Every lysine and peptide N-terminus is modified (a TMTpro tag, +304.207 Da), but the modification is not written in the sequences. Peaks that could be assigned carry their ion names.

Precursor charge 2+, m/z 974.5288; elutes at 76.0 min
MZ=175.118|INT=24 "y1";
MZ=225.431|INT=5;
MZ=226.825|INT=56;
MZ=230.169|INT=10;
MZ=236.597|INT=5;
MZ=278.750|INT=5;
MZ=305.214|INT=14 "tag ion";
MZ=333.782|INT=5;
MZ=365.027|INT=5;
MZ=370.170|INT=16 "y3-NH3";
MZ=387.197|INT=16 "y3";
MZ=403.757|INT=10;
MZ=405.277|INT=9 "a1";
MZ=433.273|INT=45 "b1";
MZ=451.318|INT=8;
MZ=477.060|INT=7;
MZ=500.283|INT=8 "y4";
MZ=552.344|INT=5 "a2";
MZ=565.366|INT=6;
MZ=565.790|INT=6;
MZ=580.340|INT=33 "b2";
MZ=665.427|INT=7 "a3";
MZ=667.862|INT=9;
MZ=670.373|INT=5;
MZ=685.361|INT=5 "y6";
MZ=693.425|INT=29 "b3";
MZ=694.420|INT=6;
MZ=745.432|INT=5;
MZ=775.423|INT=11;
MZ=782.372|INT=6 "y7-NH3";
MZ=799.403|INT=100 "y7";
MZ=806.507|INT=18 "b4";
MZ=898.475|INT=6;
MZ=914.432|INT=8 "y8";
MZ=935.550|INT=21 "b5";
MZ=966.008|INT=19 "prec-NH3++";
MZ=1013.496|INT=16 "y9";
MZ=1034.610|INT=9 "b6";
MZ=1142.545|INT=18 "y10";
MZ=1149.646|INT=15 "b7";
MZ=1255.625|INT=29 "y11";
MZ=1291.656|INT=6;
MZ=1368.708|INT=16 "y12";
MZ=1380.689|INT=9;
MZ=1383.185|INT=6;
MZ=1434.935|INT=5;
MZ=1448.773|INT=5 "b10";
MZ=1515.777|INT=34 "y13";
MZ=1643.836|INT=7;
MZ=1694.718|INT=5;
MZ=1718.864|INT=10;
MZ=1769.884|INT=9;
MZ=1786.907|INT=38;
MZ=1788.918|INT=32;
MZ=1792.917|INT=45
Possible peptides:
  QFIIEVDNANLPDR (prob. 99%)
Formula: C80[13C]7H139N21[15N]2O27 | Calculated monoisotopic mass: 1947.0386 Da | Precursor mass error: +2.3 ppm | Share of listed intensity explained: 61% | Backbone bonds with an ion: 11 of 13 | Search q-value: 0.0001 | Neutral mass: 1947.043 Da | Order not fixed by the main ion series: A9-N10, P12-D13

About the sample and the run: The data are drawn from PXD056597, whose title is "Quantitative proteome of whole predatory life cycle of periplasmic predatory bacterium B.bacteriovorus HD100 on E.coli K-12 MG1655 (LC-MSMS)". Material from Bdellovibrio bacteriovorus HD100 was analysed. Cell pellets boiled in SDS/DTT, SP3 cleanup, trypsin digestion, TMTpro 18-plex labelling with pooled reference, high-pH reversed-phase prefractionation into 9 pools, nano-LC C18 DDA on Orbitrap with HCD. Recorded for this sample: strain: HD100 and K-12 MG1655; material: cell pellet; genotype: wild type; medium: Ca/HEPES buffer. Enzyme: trypsin. Source instrument: Orbitrap Fusion Lumos.